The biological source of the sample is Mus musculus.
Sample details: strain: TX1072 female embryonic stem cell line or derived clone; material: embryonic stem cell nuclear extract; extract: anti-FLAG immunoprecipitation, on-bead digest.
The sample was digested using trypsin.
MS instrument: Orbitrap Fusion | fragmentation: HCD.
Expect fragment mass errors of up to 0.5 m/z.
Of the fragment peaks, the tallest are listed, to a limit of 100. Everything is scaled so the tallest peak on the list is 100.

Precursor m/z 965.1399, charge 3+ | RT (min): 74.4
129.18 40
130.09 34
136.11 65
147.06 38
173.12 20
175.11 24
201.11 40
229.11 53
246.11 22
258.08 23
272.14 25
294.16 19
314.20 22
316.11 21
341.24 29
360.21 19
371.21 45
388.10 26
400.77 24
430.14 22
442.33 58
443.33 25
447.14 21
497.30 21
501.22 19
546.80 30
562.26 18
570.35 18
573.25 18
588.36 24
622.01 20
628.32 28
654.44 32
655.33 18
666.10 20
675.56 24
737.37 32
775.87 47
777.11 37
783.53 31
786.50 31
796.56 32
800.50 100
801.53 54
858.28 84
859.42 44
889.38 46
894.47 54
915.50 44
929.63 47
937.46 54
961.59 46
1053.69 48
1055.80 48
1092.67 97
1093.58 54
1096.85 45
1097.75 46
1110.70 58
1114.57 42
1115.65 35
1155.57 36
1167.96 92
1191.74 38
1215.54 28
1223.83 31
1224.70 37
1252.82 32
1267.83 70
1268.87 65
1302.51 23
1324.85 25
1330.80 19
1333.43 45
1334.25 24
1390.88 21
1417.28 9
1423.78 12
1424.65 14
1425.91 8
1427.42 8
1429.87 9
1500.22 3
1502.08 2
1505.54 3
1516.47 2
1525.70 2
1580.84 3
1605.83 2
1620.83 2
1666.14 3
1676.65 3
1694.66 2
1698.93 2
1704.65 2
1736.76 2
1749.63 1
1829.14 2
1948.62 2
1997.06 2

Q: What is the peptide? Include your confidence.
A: IDMSLDDFQNKYTMVYEPDKTLVK - 99%

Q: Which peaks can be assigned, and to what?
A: 800.50: y7; 1092.67: y9; 1167.96: y19²⁺; 858.28: y14²⁺; 1267.83: y21²⁺; 136.11: imm. Y; 801.53: y7 M+1; 1093.58: y9 M+1; 937.46: b8; 229.11: b2; 929.63: y8; 889.38: y22³⁺; 1333.43: y22²⁺; 129.18: y1-H2O; 201.11: a2; 147.06: y1; 1191.74: y10; 654.44: b11²⁺; 783.53: y7-NH3; 786.50: b13²⁺; 341.24: y3-H2O; 1324.85: b22²⁺; 588.36: y5; 400.77: y7²⁺; 246.11: y2; 1390.88: y23²⁺; 447.14: b4; 360.21: b3; 1423.78: y12; 1829.14: y15

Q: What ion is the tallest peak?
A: The peak at m/z 800.50 belongs to y7, i.e. the last 7 residues (PDKTLVK), charge 1+.